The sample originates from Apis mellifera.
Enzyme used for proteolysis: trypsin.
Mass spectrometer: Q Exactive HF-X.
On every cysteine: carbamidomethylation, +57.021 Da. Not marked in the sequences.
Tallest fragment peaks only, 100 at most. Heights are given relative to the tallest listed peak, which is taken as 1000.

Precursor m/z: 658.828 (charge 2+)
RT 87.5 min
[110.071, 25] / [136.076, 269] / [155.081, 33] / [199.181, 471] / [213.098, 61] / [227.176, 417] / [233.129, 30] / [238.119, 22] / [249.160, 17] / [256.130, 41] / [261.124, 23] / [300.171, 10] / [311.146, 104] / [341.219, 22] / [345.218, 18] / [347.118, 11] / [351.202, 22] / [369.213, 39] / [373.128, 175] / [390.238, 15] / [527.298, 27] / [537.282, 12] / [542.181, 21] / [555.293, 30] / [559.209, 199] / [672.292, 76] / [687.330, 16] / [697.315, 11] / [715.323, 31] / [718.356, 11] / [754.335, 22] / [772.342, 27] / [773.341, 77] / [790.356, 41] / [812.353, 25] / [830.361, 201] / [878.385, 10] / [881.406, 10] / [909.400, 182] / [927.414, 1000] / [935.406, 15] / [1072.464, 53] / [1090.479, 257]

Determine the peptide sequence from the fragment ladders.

The precursor has m/z 658.828 and charge 2+, which gives a neutral mass of 1315.641 Da.

y ions, from the C-terminus, starting at water plus a proton (19.018):
y2 213.098: +194.080 = possibly G + H
y3 373.128: +160.030 = C(+57.02)
y4 559.209: +186.081 = W
y5 672.292: +113.083 = L/I
y6 773.341: +101.049 = T
y7 830.361: +57.020 = G
y8 927.414: +97.053 = P
y9 1090.479: +163.065 = Y
Subtract the last y ion from the whole peptide (MH+): 226.17 = maybe L/I + L/I

b ladder as read from the N-terminus, with a proton (1.007) as the base:
b2 227.176: +226.169 = maybe L/I + L/I
b3 390.238: +163.062 = Y

What the steps support is [gap 226.169]YPGTLWC[gap 194.080]; they leave the rest open. I and L are not distinguished.

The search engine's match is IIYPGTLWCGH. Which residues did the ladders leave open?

The gap of 226.169 is II, calculated 226.168.
The gap of 194.080 is GH, calculated 194.080.
Its calculated mass is 1315.638 Da, and the precursor gives 1315.641.

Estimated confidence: 99%
Marked peaks: 213.098 y2 +GH, 373.128 y3 +C, 559.209 y4 +W, 672.292 y5 +L, 773.341 y6 +T, 830.361 y7 +G, 927.414 y8 +P, 1090.479 y9 +Y, 227.176 b2 +II, 390.238 b3 +Y, 812.353 y7-H2O, 909.400 y8-H2O, 1072.464 y9-H2O, 199.181 a2, 155.081 internal PG, 233.129 internal YP-CO, 238.119 internal PGT-H2O, 256.130 internal PGT, 261.124 internal YP, 300.171 internal LW, 347.118 internal WC, 369.213 internal PGTL, 555.293 internal PGTLW, 715.323 internal PGTLWC, 110.071 H immonium, 136.076 Y immonium